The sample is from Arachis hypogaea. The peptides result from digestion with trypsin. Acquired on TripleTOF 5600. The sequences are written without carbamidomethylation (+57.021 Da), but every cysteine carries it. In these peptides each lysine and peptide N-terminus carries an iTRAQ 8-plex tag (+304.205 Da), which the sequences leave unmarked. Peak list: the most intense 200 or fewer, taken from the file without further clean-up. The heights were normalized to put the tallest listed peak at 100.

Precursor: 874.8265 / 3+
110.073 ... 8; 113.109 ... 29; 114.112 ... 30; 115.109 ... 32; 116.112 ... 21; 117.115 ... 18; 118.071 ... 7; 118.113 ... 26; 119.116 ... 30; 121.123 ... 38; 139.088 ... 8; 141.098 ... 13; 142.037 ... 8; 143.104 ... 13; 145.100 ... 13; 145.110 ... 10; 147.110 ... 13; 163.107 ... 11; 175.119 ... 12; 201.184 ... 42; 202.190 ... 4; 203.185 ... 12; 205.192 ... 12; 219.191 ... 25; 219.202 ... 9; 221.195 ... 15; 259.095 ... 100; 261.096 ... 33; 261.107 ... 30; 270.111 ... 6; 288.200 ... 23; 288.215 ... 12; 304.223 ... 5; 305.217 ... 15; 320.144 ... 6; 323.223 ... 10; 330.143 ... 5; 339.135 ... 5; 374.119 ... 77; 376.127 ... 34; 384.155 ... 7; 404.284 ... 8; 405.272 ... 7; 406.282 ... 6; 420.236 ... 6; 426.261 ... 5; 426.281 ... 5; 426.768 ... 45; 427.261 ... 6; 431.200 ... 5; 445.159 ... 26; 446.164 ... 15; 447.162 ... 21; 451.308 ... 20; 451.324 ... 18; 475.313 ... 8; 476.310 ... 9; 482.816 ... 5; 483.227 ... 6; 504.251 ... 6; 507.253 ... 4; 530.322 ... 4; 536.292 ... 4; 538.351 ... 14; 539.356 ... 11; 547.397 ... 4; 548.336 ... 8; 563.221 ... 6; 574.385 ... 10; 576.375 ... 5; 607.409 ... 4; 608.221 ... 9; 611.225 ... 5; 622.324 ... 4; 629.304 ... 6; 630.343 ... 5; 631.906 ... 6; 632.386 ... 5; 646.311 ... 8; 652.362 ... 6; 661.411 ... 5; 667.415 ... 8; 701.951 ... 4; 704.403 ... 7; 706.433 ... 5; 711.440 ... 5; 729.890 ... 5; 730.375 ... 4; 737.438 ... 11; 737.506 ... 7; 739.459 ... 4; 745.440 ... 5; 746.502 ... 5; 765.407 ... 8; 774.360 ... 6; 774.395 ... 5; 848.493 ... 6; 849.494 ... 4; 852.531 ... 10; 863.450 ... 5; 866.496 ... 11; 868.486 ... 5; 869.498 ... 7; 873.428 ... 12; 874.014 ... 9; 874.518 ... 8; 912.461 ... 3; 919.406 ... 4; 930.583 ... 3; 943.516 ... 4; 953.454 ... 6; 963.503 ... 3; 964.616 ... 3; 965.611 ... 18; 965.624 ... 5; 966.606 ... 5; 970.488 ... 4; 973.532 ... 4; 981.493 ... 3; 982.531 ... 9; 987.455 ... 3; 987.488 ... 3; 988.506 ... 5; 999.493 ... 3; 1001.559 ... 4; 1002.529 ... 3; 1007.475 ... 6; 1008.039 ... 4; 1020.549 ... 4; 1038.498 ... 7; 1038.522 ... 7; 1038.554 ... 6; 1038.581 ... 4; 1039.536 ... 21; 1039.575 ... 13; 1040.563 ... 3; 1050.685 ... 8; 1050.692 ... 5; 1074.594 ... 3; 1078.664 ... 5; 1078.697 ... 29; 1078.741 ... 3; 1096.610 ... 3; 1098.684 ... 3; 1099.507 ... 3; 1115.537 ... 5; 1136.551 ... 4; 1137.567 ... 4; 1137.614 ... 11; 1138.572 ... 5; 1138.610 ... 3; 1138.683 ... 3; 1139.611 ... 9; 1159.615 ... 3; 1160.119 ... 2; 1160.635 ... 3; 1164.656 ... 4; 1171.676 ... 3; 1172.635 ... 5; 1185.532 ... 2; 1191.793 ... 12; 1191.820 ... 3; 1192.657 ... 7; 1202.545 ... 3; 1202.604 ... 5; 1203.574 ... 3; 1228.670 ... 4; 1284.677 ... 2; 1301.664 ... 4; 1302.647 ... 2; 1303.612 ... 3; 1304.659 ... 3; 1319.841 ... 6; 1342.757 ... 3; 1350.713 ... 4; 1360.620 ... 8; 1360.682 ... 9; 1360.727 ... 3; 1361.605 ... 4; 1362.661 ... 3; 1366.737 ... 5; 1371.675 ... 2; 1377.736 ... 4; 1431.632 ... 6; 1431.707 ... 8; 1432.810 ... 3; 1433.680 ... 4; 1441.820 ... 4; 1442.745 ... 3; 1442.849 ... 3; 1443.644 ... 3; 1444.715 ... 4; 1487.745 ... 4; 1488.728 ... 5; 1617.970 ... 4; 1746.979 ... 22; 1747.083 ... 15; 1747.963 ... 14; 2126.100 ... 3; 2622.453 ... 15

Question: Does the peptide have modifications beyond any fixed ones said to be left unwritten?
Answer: No modification to report.

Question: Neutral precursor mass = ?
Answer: 2621.458 Da, where the mass equals 3 times (m/z − 1.00728).

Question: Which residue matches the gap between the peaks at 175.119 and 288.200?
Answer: That is a gap of 113.081, so it matches leucine or isoleucine (L/I) (residue mass 113.084).

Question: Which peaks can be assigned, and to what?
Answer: y1 175.12; y2 288.20; y5 646.31; y6 774.36; y8 987.49; y9 1115.54; y10 1202.55; y11 1303.61; y12 1360.62; b1 737.51; b2 852.53; b2(2+) 426.77; b3 965.61; b4 1078.70; b5 1191.79; b6(2+) 631.91; b7 1319.84; y10-NH3 1185.53; b8-H2O(2+) 701.95; b10-H2O 1617.97; b11-H2O(2+) 866.50; b16-NH3(2+) 1159.62; p 2622.45; reporter 113.11; reporter 114.11; reporter 115.11; reporter 116.11; reporter 117.12; reporter 118.11; reporter 119.12; reporter 121.12; b3 iso1 966.61; b16-NH3(2+) iso1 1160.12

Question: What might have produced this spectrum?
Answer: KDIILAGTSQNVQNEDLR - very strong

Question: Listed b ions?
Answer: b1, b2, b3, b4, b5, b6 and b7.

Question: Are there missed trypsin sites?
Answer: Missed cleavage count: 1; located after K1.

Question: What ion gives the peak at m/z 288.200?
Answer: m/z 288.200: y2, the last 2 residues (LR), charge 1+.

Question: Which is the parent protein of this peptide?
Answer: H15 domain-containing protein (Ahy_B05g075290, A0A444Z0V8), residues 383 to 400.